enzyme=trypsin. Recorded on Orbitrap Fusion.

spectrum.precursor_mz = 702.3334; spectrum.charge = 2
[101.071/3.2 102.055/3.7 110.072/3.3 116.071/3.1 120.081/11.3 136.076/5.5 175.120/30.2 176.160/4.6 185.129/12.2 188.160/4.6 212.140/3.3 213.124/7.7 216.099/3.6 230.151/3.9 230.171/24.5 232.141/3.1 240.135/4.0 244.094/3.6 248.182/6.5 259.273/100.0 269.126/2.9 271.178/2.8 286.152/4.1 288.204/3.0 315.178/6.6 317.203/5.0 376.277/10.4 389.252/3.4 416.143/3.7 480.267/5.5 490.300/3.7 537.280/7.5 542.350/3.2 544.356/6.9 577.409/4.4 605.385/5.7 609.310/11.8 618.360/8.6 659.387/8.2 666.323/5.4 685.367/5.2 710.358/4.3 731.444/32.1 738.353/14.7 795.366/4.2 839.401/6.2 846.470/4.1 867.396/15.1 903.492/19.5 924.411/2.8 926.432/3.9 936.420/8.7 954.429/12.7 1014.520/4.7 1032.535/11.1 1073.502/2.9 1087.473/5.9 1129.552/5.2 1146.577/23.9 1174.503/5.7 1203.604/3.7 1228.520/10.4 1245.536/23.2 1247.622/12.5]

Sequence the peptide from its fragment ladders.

Precursor record: m/z 702.3334 | charge 2+ | neutral mass 1402.652 Da.

y-ion ladder, read starting at the C-terminus, from H2O plus a proton (19.018):
y1 175.120: +156.102 = R
y? 537.280: +362.160 = a gap that this step does not resolve
y? 666.323: +129.043 = E
y? 795.366: +129.043 = E
y? 924.411: +129.045 = E
y? 1087.473: +163.062 = Y
MH+ exceeds the last y ion by 316.19, corresponding to S with the terminal +229.16

b series (read from the N-terminus; start 1.007, a proton):
b1 317.203: +316.196 = S with the terminal +229.16
b2 480.267: +163.064 = Y
b3 609.310: +129.043 = E
b4 738.353: +129.043 = E
b5 867.396: +129.043 = E
b6 954.429: +87.033 = S
From the last b ion to the whole peptide (MH+, less water): 431.22 = a gap that this step does not resolve

b 954.429 plus y 175.120 differs from the neutral mass plus two protons by 275.12 = tentatively F + Q, order unknown

These singly charged ions give only part of the sequence: [TMT6plex]-SYEEES(275.12 Da)R.

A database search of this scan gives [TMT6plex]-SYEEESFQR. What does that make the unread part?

275.12 Da is FQ, whose residues add up to 275.127.
The peptide's calculated mass is 1402.657 Da.

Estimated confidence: very strong
What each peak is: 101.07 imm Q, 102.06 imm E, 120.08 imm F, 136.08 imm Y, 175.12 y1, 230.17 intact tag, 286.15 y2-NH3, 317.20 b1, 480.27 b2, 537.28 y4, 609.31 b3, 666.32 y5, 710.36 a4, 738.35 b4, 795.37 y6, 839.40 a5, 867.40 b5, 924.41 y7, 926.43 a6, 936.42 b6-H2O, 954.43 b6, 1087.47 y8